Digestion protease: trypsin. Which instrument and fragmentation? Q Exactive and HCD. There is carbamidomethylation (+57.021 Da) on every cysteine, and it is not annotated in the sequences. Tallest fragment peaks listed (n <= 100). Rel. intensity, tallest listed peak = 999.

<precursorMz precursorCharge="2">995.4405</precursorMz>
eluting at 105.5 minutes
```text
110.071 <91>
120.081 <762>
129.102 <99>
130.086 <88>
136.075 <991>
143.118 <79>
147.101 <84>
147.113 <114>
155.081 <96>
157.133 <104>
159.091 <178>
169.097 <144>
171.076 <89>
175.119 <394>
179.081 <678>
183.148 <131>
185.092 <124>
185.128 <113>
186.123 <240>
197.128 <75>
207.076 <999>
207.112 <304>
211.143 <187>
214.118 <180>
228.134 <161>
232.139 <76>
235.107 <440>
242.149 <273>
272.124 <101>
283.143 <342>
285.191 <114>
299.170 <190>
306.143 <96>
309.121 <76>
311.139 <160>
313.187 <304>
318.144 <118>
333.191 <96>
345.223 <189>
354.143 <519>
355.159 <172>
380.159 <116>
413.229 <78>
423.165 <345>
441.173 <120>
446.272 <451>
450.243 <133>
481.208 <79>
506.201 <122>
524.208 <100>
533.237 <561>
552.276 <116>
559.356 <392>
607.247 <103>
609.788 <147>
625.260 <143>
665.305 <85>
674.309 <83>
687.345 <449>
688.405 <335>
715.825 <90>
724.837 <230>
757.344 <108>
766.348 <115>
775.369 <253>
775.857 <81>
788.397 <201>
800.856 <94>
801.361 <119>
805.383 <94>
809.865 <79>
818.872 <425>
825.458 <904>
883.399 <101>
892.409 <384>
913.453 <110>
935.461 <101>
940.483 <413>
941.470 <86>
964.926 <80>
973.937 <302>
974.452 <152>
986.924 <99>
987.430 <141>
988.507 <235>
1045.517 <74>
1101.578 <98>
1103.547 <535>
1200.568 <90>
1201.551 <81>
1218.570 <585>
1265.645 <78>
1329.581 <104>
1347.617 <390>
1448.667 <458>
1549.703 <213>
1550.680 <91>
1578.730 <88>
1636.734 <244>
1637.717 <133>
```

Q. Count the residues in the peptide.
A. The peptide is 16 residues long.

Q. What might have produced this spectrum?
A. [Carbamyl]-YFSTTEDYDHEITGLR, 0.90

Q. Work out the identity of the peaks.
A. y1 (175.119) | y3 (345.223) | y4 (446.272) | y5 (559.356) | y6 (688.405) | y7 (825.458) | y8 (940.483) | y9 (1103.547) | y9 2+ (552.276) | y10 (1218.570) | y10 2+ (609.788) | y11 (1347.617) | y11 2+ (674.309) | y12 (1448.667) | y12 2+ (724.837) | y13 (1549.703) | y14 (1636.734) | y14 2+ (818.872) | y15 2+ (892.409) | b1 (207.076) | b2 (354.143) | b3 (441.173) | y10-H2O (1200.568) | y10-NH3 (1201.551) | y11-H2O 2+ (665.305) | y12-H2O 2+ (715.825) | y13-H2O 2+ (766.348) | y14-H2O 2+ (809.865) | y15-H2O 2+ (883.399) | b3-H2O (423.165) | b4-H2O (524.208) | b5-H2O (625.260) | a1 (179.081) | precursor-NH3 2+ (986.924) | FS-CO internal (207.112) | FS internal (235.107) | imm(H) (110.071) | imm(F) (120.081) | imm(Y) (136.075) | precursor-NH3 2+ M+1 (987.430)

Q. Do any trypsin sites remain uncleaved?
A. Count: 0.

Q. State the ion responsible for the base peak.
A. The m/z 207.076 peak is b1, meaning the first residue (Y), charge 1+.

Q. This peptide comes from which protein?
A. Pancreatic adenocarcinoma up-regulated factor (ZG16B, Q96DA0, Homo sapiens), residues 27 to 42.

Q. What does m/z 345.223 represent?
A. The peak at m/z 345.223 is assigned to y3, which represents the last 3 residues (GLR), charge 1+.